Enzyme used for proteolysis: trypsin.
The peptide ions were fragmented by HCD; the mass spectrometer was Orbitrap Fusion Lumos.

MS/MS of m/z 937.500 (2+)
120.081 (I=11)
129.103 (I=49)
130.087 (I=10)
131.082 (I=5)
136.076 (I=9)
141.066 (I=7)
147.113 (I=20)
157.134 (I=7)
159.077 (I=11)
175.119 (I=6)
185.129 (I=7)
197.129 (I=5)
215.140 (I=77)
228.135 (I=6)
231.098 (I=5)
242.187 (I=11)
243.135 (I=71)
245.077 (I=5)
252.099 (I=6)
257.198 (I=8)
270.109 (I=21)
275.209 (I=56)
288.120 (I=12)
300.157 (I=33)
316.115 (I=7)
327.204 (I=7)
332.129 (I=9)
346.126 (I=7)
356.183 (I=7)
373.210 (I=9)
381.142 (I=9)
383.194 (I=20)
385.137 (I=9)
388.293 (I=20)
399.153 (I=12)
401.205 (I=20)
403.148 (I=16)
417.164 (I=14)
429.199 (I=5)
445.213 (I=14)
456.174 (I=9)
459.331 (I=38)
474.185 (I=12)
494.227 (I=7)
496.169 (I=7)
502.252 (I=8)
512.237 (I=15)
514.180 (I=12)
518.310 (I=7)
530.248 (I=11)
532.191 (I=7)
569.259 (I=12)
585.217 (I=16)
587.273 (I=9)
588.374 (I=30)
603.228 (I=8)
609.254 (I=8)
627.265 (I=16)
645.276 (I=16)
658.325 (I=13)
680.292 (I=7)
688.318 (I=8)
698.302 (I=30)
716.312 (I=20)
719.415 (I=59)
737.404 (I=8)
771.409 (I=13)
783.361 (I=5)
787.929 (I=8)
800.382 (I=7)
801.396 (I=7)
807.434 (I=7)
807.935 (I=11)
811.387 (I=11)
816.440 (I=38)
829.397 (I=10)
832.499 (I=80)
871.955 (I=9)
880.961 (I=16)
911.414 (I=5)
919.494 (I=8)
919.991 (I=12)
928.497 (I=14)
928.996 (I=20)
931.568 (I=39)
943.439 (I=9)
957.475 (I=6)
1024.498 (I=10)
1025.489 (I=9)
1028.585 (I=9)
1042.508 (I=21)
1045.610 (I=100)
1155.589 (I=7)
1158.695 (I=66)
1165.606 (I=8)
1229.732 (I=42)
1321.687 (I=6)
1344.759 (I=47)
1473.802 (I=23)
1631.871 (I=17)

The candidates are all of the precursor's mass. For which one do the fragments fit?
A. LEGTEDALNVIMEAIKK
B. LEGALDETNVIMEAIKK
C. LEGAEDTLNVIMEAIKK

Chosen: A (LEGTEDALNVIMEAIKK).

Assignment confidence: near certain
Peak assignments: y1-18 = 129.103 | y1-17 = 130.087 | int(GT-28) = 131.082 | int(GT-18) = 141.066 | y1 = 147.113 | int(AL-28) = 157.134 | int(GT) = 159.077 | int(AL) = 185.129 | a2 = 215.140 | int(LN) = 228.135 | int(TE) = 231.098 | int(IK) = 242.187 | b2 = 243.135 | int(ED) = 245.077 | y2-18 = 257.198 | int(EGT-18) = 270.109 | y2 = 275.209 | int(EGT) = 288.120 | b3 = 300.157 | int(EDA) = 316.115 | int(LNV) = 327.204 | int(MEA) = 332.129 | int(TED) = 346.126 | a4 = 373.210 | b4-18 = 383.194 | y3 = 388.293 | b4 = 401.205 | int(GTED) = 403.148 | int(EGTE) = 417.164 | int(EDAL) = 429.199 | int(IMEA) = 445.213 | y4 = 459.331 | a5 = 502.252 | b5-18 = 512.237 | b5 = 530.248 | y5 = 588.374 | b6-18 = 627.265 | b6 = 645.276 | a7 = 688.318 | b7-18 = 698.302 | b7 = 716.312 | y6 = 719.415 | y13(2+) = 737.404 | y14(2+) = 787.929 | a8 = 801.396 | y15-18(2+) = 807.434 | y15-18(2+) iso1 = 807.935 | b8-18 = 811.387 | y15(2+) = 816.440 | b8 = 829.397 | y7 = 832.499 | y16-18(2+) = 871.955 | y16(2+) = 880.961 | precursor-18(2+) = 928.497 | precursor-17(2+) = 928.996 | y8 = 931.568 | b9 = 943.439 | b10-18 = 1024.498 | b10-17 = 1025.489 | y9-17 = 1028.585 | b10 = 1042.508 | y9 = 1045.610 | b11 = 1155.589 | y10 = 1158.695 | y11 = 1229.732 | y12 = 1344.759 | y13 = 1473.802 | y15 = 1631.871